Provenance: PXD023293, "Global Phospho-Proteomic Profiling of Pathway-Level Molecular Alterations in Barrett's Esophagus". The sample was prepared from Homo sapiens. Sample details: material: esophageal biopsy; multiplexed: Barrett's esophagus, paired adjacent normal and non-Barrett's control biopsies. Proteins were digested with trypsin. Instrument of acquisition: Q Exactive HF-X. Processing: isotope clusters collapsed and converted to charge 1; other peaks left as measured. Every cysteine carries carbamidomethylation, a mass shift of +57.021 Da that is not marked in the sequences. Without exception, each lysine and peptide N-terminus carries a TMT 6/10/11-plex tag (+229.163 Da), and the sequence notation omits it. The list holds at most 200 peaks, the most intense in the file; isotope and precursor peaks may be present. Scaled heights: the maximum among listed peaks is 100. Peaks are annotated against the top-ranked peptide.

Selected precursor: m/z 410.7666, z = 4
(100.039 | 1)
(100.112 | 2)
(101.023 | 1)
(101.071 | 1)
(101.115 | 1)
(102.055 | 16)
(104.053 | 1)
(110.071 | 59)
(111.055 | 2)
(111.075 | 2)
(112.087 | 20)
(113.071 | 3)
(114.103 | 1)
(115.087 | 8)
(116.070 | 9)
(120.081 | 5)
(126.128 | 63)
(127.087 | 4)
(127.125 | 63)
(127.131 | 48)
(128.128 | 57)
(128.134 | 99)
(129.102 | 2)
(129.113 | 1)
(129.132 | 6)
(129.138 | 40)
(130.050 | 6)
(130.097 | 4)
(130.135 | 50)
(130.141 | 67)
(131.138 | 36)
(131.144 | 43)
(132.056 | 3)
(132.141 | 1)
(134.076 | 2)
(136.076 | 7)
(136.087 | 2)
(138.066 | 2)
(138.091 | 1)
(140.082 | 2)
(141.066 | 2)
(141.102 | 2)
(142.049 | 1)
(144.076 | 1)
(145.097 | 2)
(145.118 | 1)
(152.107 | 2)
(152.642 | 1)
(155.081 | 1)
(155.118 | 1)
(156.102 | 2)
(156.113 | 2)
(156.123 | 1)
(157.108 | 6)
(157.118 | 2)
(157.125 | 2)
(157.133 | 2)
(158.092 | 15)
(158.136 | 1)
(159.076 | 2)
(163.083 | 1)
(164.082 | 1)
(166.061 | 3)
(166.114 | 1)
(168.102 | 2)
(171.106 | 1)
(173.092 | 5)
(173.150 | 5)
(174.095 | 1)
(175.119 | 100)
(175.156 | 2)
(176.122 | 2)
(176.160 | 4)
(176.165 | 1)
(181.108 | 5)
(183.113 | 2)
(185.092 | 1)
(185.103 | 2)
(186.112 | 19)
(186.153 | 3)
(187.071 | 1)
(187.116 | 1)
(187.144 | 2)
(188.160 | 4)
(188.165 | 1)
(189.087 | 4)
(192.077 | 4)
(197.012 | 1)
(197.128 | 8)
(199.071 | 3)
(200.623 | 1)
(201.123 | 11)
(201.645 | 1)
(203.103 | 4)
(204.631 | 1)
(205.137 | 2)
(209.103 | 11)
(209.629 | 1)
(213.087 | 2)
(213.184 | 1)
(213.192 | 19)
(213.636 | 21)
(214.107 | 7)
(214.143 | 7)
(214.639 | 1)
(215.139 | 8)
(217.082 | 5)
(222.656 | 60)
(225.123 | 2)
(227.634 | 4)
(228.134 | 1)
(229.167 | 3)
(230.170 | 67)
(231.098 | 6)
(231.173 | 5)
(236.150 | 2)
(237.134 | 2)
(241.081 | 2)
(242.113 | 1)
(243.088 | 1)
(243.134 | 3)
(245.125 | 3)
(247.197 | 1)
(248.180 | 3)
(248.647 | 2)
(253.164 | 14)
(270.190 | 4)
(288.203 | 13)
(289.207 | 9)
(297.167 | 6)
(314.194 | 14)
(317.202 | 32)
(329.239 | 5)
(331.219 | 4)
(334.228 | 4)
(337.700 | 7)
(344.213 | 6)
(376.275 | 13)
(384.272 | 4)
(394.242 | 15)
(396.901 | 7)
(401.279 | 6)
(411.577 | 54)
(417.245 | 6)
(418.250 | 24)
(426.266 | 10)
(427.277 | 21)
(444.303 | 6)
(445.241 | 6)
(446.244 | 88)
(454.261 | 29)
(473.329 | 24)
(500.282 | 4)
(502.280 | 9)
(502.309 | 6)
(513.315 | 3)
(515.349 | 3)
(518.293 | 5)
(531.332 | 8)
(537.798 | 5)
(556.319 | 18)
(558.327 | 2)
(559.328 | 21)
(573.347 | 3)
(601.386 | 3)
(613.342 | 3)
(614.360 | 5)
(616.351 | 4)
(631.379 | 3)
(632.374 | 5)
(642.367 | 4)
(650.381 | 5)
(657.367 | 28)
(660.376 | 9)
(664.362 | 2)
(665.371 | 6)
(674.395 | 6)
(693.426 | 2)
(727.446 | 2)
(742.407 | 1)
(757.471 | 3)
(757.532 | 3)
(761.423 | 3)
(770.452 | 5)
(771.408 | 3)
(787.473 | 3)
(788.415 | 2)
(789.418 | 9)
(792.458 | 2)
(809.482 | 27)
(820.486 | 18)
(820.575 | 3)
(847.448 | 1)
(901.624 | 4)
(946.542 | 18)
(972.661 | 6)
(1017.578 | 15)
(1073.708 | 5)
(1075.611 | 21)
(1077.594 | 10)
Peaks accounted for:
| m/z | ion |
|---|---|
| 128.134 | tag reporter |
| 230.170 | whole tag |
| 130.141 | tag reporter |
| 126.128 | tag reporter |
| 127.125 | tag reporter |
| 110.071 | imm H |
| 128.128 | tag reporter |
| 130.135 | tag reporter |
| 127.131 | tag reporter |
| 131.144 | tag reporter |
| 129.138 | tag reporter |
| 131.138 | tag reporter |
| 317.202 | b1 |
| 454.261 | b2 |
| 473.329 | y2 |
| 376.275 | y1 |
| 426.266 | a2 |
| 972.661 | y5 |
| 129.132 | tag reporter |
| 650.381 | b4-H2O |
| 231.173 | whole tag iso1 |
| 1073.708 | y6 |
| 227.634 | b2++ |
| 901.624 | y4 |
| 111.075 | imm H iso1 |
| 792.458 | b6-H2O |
| 228.134 | b2++ iso1 |
| 132.141 | tag reporter iso1 |
Candidates:
  SHLTAAKPK, 0.99
Modified residues: only the fixed ones; Intensity explained: 42%; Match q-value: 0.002; Source protein: Protein TANC1 (TANC1, Q9C0D5); Position in protein: 1845-1853; Precursor neutral mass: 1639.037 Da; Residues whose order the peaks leave open: A6-K7